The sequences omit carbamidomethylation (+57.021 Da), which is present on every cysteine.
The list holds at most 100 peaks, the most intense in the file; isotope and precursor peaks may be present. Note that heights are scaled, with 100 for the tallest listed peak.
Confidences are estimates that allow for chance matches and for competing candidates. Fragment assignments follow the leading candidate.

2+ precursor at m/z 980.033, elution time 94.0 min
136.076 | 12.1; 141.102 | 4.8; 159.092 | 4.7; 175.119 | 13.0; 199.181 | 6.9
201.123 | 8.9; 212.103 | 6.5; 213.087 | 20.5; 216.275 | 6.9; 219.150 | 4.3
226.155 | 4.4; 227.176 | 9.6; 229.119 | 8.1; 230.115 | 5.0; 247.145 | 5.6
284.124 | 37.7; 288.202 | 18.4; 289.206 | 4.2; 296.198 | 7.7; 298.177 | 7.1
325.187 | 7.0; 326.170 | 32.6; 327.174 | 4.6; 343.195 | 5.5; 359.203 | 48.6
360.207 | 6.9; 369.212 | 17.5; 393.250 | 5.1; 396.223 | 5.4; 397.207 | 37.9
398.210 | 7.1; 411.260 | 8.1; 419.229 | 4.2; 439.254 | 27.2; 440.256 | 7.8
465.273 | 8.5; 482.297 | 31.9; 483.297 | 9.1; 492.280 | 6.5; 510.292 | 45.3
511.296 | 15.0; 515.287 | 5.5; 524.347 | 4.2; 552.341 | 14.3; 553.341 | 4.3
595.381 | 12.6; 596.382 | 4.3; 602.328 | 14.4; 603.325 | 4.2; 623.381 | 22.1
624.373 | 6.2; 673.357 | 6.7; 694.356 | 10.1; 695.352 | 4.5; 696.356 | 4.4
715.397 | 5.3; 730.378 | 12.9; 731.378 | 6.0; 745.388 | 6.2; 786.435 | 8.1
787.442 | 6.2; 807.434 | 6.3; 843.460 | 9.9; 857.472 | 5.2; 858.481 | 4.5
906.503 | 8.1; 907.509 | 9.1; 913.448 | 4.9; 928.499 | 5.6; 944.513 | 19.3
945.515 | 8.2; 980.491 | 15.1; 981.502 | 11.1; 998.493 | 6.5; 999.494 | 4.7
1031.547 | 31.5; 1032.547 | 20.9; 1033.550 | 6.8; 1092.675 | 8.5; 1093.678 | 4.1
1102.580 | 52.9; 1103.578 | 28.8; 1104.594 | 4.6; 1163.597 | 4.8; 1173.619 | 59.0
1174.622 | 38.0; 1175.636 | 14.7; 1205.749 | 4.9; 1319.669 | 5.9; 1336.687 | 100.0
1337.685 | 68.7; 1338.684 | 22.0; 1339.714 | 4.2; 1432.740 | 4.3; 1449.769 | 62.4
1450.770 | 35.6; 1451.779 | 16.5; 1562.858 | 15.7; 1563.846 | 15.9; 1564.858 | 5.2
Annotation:
175.119,y1 +R
1336.687,y11
1449.769,y12 +L
1562.858,y13 +L
284.124,b3 +PEG
397.207,b4 +L
510.292,b5 +L
623.381,b6 +L
1102.580,b10
1319.669,y11-NH3
1432.740,y12-NH3
492.280,b5-H2O
369.212,a4
482.297,a5
595.381,a6
398.210,b4 M+1
483.297,a5 M+1
511.296,b5 M+1
596.382,a6 M+1
1103.578,b10 M+1
1337.685,y11 M+1
1338.684,y11 M+2
1450.770,y12 M+1
1451.779,y12 M+2
Best hit: PEGLLLFACTIVDILER (prob. 0.90)
PTMs: only the fixed ones
Elemental formula: C89H147N21O26S
Theoretical neutral mass: 1958.0547 Da
Share of listed intensity explained: 46%
Bond coverage: 6 of 16
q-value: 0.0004
Organism: Homo sapiens
Order taken from the database: P1-G3, F7-T10, I11-E16

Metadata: Sampled organism(s): Homo sapiens. Recorded for this sample: material: wound fluid; clinical group: fingertip amputation wound; treatment: silicone finger cap. Protein digestion was performed with trypsin. The spectra were recorded on Q Exactive HF.